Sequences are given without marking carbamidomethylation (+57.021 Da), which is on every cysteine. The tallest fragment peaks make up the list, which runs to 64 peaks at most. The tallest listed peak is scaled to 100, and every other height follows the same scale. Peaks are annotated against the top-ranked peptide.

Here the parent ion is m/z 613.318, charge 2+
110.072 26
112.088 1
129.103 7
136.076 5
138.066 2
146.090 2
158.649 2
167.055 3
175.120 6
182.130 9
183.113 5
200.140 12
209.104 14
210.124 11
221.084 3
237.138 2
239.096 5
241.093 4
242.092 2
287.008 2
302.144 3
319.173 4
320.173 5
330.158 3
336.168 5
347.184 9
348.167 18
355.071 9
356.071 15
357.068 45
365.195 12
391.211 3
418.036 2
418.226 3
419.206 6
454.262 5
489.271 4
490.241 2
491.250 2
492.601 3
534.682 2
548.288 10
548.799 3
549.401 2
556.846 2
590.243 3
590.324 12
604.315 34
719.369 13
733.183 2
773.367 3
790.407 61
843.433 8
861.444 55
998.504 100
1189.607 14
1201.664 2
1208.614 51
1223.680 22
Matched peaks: 110.072: Imm-H, 112.088: Imm-R-NH3, 175.120: y1, 200.140: a2, 209.104: internal HA, 210.124: b2-H2O, 302.144: y3-NH3, 319.173: y3, 347.184: b3-H2O, 348.167: b3-NH3, 365.195: b3, 419.206: b4-NH3, 490.241: b5-NH3, 590.324: y6, 604.315: precursor-H2O²⁺, 719.369: y7, 790.407: y8, 843.433: y9-H2O, 861.444: y9, 998.504: y10
Putative IDs: {"QVHAAETAVSGR": "99%"}
Modified residues: none; Molecular formula: C50H84N18O18; Monoisotopic mass: 1224.6211 Da; Intensity explained: 60%; Bond coverage: 7 of 11; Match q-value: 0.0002; Order not shown by the fragments: Q1-V2, T7-V9, S10-G11

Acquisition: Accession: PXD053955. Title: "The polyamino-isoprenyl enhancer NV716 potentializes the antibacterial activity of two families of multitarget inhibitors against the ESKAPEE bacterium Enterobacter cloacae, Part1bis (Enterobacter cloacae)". Species of origin: Enterobacter cloacae. Conditions of this sample: strain: ATCC 23355; material: cell lysate; extract: streptavidin enrichment of click-labelled proteins. Proteins were subjected to digestion with trypsin. Acquisition instrument: Q Exactive Plus. The peak lists were processed by MaxQuant, which moves fragments of known charge to their 1+ m/z.